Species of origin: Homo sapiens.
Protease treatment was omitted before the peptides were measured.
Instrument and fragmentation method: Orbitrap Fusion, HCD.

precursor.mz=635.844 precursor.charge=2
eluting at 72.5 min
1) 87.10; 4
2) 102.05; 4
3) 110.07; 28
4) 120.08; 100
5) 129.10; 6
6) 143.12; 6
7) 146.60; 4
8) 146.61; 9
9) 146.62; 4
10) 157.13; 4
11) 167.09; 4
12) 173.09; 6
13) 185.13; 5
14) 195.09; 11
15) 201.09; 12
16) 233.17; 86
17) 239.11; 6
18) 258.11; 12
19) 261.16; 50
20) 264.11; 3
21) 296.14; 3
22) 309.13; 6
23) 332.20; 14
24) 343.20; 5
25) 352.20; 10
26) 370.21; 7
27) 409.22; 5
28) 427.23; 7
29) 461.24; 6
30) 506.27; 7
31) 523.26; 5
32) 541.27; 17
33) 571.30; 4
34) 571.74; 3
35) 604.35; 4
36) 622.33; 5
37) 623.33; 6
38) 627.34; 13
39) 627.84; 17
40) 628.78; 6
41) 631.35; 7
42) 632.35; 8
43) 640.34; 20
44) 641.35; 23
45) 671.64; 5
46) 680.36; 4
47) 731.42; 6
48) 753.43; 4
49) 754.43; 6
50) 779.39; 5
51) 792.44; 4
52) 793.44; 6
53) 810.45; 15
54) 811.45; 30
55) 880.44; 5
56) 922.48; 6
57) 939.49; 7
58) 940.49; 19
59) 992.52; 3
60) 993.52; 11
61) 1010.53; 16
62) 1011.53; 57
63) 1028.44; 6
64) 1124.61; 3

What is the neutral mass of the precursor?
The value is 1269.673 Da, the product of (m/z − 1.00728) and 2.

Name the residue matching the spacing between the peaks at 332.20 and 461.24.
The gap equals 129.04 and corresponds to glutamate (E), which has a residue mass of 129.04.

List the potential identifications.
FLAEGIVNGHTL, probability 0.99

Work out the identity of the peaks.
102.05 imm E, 110.07 imm H, 120.08 imm F, 157.13 internal-LA-CO, 167.09 internal-GH-CO, 173.09 internal-AE-CO, 185.13 internal-LA, 195.09 internal-GH, 201.09 internal-AE, 233.17 a2, 239.11 internal-HT, 258.11 internal-AEG, 261.16 b2, 296.14 internal-GHT, 309.13 internal-NGH, 332.20 b3, 352.20 y3-H2O, 370.21 y3, 409.22 y4-H2O, 427.23 y4, 461.24 b4, 523.26 y5-H2O, 541.27 y5, 622.33 y6-H2O, 631.35 b6, 640.34 y6, 753.43 y7, 792.44 y8-H2O, 810.45 y8, 939.49 y9, 992.52 y10-H2O, 1010.53 y10

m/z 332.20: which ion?
The signal at m/z 332.20 corresponds to b3, namely the first 3 residues (FLA), charge 1+.

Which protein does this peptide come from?
Elongator complex protein 4 (ELP4, Q96EB1), residues 102 to 113.